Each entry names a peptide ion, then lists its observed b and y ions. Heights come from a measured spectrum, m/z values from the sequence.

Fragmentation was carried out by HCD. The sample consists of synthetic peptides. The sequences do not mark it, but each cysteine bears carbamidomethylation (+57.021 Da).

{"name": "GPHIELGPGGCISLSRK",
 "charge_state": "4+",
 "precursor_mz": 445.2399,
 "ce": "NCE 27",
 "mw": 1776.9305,
 "msms": {"147.1128": [2, "y1"], "155.0815": [3, "b2"], "195.6266": [1, "y3++"], "252.1686": [1, "y4++"], "267.6372": [1, "b5++"], "292.1404": [3, "b3"], "295.6847": [2, "y5++"], "303.2139": [1, "y2"], "324.1792": [4, "b6++"], "352.2267": [1, "y6++"], "352.6899": [7, "b7++"], "358.8623": [93, "y10+++"], "377.8695": [20, "y11+++"], "390.2459": [7, "y3"], "401.2163": [1, "b8++"], "405.2245": [4, "b4"], "415.5642": [1, "y12+++"], "429.7271": [1, "b9++"], "432.2420": [2, "y7++"], "460.7527": [6, "y8++"], "489.2635": [52, "y9++"], "503.3300": [8, "y4"], "534.2671": [17, "b5"], "537.7899": [100, "y10++"], "541.9594": [1, "y15+++"], "566.3006": [34, "y11++"], "590.3621": [15, "y5"], "622.8427": [3, "y12++"], "647.3511": [8, "b6"], "687.3639": [1, "y13++"], "703.4461": [4, "y6"], "704.3726": [21, "b7"], "863.4767": [1, "y7"], "920.4982": [1, "y8"], "977.5197": [3, "y9"]}}

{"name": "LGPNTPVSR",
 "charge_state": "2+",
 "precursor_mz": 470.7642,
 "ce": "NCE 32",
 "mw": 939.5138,
 "msms": {"171.1128": [12, "b2"], "175.1190": [20, "y1"], "229.6397": [3, "y4++"], "262.1510": [6, "y2"], "268.1656": [2, "b3"], "337.1850": [6, "y6++"], "361.2194": [4, "y3"], "385.7114": [100, "y7++"], "414.2221": [26, "y8++"], "458.2722": [84, "y4"], "483.2562": [2, "b5"], "559.3198": [34, "y5"], "673.3628": [34, "y6"], "770.4155": [13, "y7"], "827.4370": [19, "y8"]}}

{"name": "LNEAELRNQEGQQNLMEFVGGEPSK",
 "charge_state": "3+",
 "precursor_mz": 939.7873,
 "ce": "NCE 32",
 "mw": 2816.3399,
 "msms": {"147.1128": [8, "y1"], "228.1343": [35, "b2"], "234.1448": [12, "y2"], "331.1976": [100, "y3"], "357.1768": [20, "b3"], "428.2140": [4, "b4"], "460.2402": [6, "y4"], "517.2617": [13, "y5"], "534.7753": [2, "b9++"], "557.2566": [5, "b5"], "574.2831": [66, "y6"], "599.2966": [2, "b10++"], "627.8073": [3, "b11++"], "670.3406": [2, "b6"], "673.3515": [27, "y7"], "691.8366": [5, "b12++"], "755.8658": [8, "b13++"], "812.8873": [8, "b14++"], "820.4199": [29, "y8"], "826.4418": [14, "b7"], "869.4294": [14, "b15++"], "940.4847": [35, "b8"], "949.4625": [38, "y9"], "1068.5432": [14, "b9"], "1074.5106": [5, "y19++"], "1080.5031": [42, "y10"], "1131.0526": [3, "y20++"], "1193.5870": [15, "y11"], "1195.5739": [6, "y21++"], "1197.5858": [19, "b10"], "1231.0924": [5, "y22++"], "1254.6073": [9, "b11"], "1295.6138": [4, "y23++"], "1307.6300": [11, "y12"], "1382.6659": [15, "b12"], "1435.6886": [4, "y13"], "1510.7245": [4, "b13"]}}

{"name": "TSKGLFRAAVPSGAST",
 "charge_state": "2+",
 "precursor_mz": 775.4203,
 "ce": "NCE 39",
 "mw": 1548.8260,
 "msms": {"120.0655": [44, "y1"], "189.0870": [81, "b2"], "207.0975": [80, "y2"], "374.2034": [19, "b4"], "422.1881": [6, "y5"], "466.7693": [12, "b9++"], "487.2875": [12, "b5"], "516.3035": [9, "b10++"], "519.2409": [59, "y6"], "564.8298": [9, "b11++"], "790.4570": [27, "b7"], "861.4941": [18, "b8"], "932.5312": [73, "b9"], "1031.5996": [100, "b10"], "1063.5531": [16, "y11"], "1176.6372": [10, "y12"], "1215.6844": [7, "b12"], "1233.6586": [39, "y13"], "1272.7059": [28, "b13"], "1343.7430": [7, "b14"], "1361.7535": [6, "y14"]}}

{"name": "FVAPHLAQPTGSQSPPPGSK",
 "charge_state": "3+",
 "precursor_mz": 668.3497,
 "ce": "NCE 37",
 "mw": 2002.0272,
 "msms": {"147.1128": [20, "y1"], "234.1448": [4, "y2"], "243.1396": [4, "y5++"], "247.1441": [24, "b2"], "291.1663": [6, "y3"], "291.6659": [9, "y6++"], "318.1812": [4, "b3"], "388.2191": [29, "y4"], "485.2718": [79, "y5"], "552.2929": [9, "b5"], "570.2882": [5, "y12++"], "582.3246": [100, "y6"], "665.3770": [9, "b6"], "669.3566": [46, "y7"], "736.4141": [15, "b7"], "797.4152": [5, "y8"], "808.4150": [3, "b16++"], "864.4727": [28, "b8"], "884.4472": [4, "y9"], "941.4687": [12, "y10"], "1042.5164": [4, "y11"], "1139.5691": [7, "y12"]}}

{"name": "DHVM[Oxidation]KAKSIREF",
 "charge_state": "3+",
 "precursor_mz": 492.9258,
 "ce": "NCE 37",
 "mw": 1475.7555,
 "msms": {"166.0863": [14, "y1"], "253.0931": [100, "b2"], "314.1496": [1, "b5++"], "326.1767": [1, "y5++"], "349.6682": [1, "b6++"], "352.1616": [22, "b3"], "390.2242": [7, "y6++"], "413.7156": [2, "b7++"], "425.7427": [3, "y7++"], "451.2299": [8, "y3"], "489.7902": [11, "y8++"], "499.1969": [5, "b4"], "563.3079": [10, "y9++"], "564.3140": [15, "y4"], "612.8421": [12, "y10++"], "627.2919": [2, "b5"], "651.3461": [73, "y5"], "698.3290": [1, "b6"], "779.4410": [27, "y6"], "850.4781": [18, "y7"], "978.5731": [6, "y8"]}}

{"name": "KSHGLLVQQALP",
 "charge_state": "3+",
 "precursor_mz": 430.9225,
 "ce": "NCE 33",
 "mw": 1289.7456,
 "msms": {"116.0706": [100, "y1"], "229.1547": [28, "y2"], "368.2292": [16, "b7++"], "428.2504": [10, "y4"], "432.2585": [24, "b8++"], "496.2878": [14, "b9++"], "523.2987": [9, "b5"], "531.8063": [11, "b10++"], "636.3828": [11, "b6"], "735.4512": [14, "b7"], "863.5098": [9, "b8"]}}

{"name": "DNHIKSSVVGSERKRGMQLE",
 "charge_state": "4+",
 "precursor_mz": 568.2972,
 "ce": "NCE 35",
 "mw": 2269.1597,
 "msms": {"148.0604": [35, "y1"], "230.0771": [4, "b2"], "261.1445": [3, "y2"], "348.1772": [4, "b6++"], "367.1360": [23, "b3"], "391.6932": [5, "b7++"], "441.2274": [3, "b8++"], "480.2201": [10, "b4"], "509.2847": [5, "y8++"], "565.3079": [4, "b15+++"], "597.6562": [3, "y16+++"], "617.3221": [4, "y10++"], "635.3509": [3, "y17+++"], "645.8328": [82, "y11++"], "670.6815": [8, "b18+++"], "681.0372": [12, "y18+++"], "695.3670": [100, "y12++"], "705.3602": [16, "b13++"], "708.3761": [4, "b19+++"], "744.9012": [18, "y13++"], "788.4172": [16, "y14++"], "831.9332": [20, "y15++"], "881.4476": [3, "b8"], "895.9807": [8, "y16++"]}}

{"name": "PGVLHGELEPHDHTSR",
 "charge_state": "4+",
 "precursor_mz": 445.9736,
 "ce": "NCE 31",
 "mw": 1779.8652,
 "msms": {"155.0815": [13, "b2"], "175.1190": [8, "y1"], "250.6324": [10, "y4++"], "252.6501": [24, "b5++"], "254.1499": [25, "b3"], "262.1510": [5, "y2"], "281.1608": [8, "b6++"], "308.1459": [10, "y5++"], "345.6821": [21, "b7++"], "363.1987": [18, "y3"], "367.2340": [13, "b4"], "376.6754": [29, "y6++"], "389.5366": [3, "b11+++"], "402.2242": [7, "b8++"], "425.2017": [100, "y7++"], "427.8789": [11, "b12+++"], "466.7455": [16, "b9++"], "472.2201": [40, "y12+++"], "489.7230": [4, "y8++"], "500.2576": [47, "y4"], "504.2929": [5, "b5"], "509.9148": [14, "y13+++"], "515.2719": [4, "b10++"], "542.9376": [4, "y14+++"], "546.2651": [8, "y9++"], "561.3143": [1, "b6"], "561.9448": [47, "y15+++"], "610.7864": [5, "y10++"], "615.2845": [40, "y5"], "639.2971": [43, "y11++"], "641.3148": [1, "b12++"], "690.3569": [10, "b7"], "707.8265": [19, "y12++"], "752.3434": [9, "y6"], "764.3686": [4, "y13++"], "803.4410": [6, "b8"], "849.3962": [27, "y7"], "932.4836": [8, "b9"], "978.4388": [3, "y8"], "1091.5228": [1, "y9"], "1277.5869": [1, "y11"]}}

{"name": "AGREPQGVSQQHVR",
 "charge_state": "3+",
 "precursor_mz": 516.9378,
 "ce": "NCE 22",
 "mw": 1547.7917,
 "msms": {"175.1190": [9, "y1"], "274.1874": [7, "y2"], "320.1641": [5, "b6++"], "334.1854": [3, "y5++"], "348.6748": [8, "b7++"], "377.7014": [19, "y6++"], "398.2090": [19, "b8++"], "411.2463": [11, "y3"], "414.2096": [3, "b4"], "441.7250": [8, "b9++"], "455.7463": [9, "y8++"], "505.7543": [4, "b10++"], "511.2623": [100, "b5"], "539.3049": [11, "y4"], "568.3020": [7, "y10++"], "569.7836": [8, "b11++"], "638.3130": [12, "b12++"], "639.3209": [13, "b6"], "667.3634": [10, "y5"], "687.8473": [13, "b13++"], "696.3423": [14, "b7"], "754.3954": [38, "y6"], "795.4108": [10, "b8"], "910.4854": [5, "y8"]}}